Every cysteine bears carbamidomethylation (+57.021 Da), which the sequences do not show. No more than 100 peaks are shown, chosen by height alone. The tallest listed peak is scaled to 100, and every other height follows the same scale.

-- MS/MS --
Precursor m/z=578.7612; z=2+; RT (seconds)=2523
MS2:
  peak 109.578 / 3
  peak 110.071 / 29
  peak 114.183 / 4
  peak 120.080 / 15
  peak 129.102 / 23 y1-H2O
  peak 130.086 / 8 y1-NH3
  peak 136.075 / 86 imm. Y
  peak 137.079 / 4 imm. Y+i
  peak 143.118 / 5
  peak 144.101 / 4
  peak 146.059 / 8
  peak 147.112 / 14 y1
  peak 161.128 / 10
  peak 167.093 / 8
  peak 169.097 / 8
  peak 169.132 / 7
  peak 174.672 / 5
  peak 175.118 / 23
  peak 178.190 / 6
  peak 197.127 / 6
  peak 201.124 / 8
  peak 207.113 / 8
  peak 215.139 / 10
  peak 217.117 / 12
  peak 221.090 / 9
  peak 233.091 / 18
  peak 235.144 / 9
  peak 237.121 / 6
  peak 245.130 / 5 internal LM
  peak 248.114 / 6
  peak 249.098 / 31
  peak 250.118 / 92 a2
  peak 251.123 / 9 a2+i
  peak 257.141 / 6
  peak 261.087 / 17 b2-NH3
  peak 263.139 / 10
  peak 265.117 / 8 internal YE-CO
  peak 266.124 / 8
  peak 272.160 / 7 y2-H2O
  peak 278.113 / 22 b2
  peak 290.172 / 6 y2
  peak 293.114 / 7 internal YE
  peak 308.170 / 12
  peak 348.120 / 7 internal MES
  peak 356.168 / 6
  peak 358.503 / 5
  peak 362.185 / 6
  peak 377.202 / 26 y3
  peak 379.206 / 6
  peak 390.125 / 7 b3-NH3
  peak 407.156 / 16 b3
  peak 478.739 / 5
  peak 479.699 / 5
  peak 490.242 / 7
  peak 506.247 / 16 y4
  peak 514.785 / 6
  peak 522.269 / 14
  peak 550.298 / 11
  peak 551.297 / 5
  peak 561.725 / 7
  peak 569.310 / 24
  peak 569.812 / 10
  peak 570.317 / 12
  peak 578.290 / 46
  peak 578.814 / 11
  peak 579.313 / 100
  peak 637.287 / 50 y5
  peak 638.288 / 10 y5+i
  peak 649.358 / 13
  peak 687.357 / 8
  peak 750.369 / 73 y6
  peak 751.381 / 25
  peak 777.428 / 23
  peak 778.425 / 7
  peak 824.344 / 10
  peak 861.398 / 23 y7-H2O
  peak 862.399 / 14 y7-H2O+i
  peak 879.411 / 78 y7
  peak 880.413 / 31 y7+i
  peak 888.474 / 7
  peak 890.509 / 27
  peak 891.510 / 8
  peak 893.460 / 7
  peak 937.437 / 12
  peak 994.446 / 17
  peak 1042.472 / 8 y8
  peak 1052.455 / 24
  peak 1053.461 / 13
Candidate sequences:
- NYELMESE[Methyl]K: 0.90
Modified residues: methylation on E8 | Monoisotopic mass: 1155.5118 Da | Bonds covered: 8 of 8 | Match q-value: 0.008 | Protein: Erlin-2 (ERLIN2, O94905) | Location: 182-190 | Neutral mass: 1155.508 Da | Stretches of unproven order: none

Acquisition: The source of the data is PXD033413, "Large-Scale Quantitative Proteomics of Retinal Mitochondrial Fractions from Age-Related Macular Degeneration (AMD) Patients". Derived from Homo sapiens. For digestion, trypsin was used. The data come from Orbitrap Fusion Lumos.